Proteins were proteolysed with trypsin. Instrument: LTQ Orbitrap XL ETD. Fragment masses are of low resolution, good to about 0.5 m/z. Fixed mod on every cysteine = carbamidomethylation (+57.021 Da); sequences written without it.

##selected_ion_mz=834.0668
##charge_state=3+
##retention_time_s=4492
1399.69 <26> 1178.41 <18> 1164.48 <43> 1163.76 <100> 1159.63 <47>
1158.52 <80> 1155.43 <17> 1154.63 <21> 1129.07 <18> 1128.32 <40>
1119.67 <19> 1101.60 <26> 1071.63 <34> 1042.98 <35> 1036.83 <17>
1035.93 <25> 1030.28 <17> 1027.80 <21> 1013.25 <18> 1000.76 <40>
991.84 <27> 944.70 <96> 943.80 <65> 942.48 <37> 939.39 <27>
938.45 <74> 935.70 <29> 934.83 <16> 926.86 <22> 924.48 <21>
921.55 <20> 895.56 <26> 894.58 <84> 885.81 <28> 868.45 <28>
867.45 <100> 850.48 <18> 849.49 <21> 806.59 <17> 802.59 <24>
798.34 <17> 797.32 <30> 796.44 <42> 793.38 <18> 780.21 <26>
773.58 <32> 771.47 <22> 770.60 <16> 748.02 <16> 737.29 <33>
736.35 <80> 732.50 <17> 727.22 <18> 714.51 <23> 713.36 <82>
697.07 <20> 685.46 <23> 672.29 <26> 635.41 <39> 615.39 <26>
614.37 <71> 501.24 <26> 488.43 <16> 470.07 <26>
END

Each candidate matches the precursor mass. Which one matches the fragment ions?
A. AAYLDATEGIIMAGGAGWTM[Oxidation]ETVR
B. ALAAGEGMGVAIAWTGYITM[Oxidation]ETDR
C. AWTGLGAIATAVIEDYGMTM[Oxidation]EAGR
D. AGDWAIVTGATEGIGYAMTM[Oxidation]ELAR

Candidate D, AGDWAIVTGATEGIGYAMTM[Oxidation]ELAR. Ion types: b and y; matched: 3 for A, 3 for B, 7 for C and 19 for D.

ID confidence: 0.98
Annotated peaks:
m/z 488.43: y4
m/z 501.24: b5
m/z 614.37: b6
m/z 635.41: y5
m/z 713.36: b7
m/z 714.51: b7 13C
m/z 736.35: y6
m/z 737.29: y6 13C
m/z 780.21: y14^2+
m/z 796.44: b8-H2O
m/z 867.45: y7
m/z 868.45: y7 13C
m/z 894.58: y17^2+
m/z 924.48: b10-H2O or b19-H2O^2+
m/z 938.45: y8
m/z 939.39: y8 13C
m/z 942.48: b10
m/z 943.80: y18^2+
m/z 1000.76: y19^2+
m/z 1035.93: y20^2+
m/z 1071.63: b21^2+
m/z 1101.60: y9
m/z 1128.32: b22^2+
m/z 1129.07: y21^2+
m/z 1154.63: b23-H2O^2+ or b12-H2O
m/z 1158.52: y10
m/z 1159.63: y10 13C
m/z 1163.76: b23^2+
m/z 1399.69: b15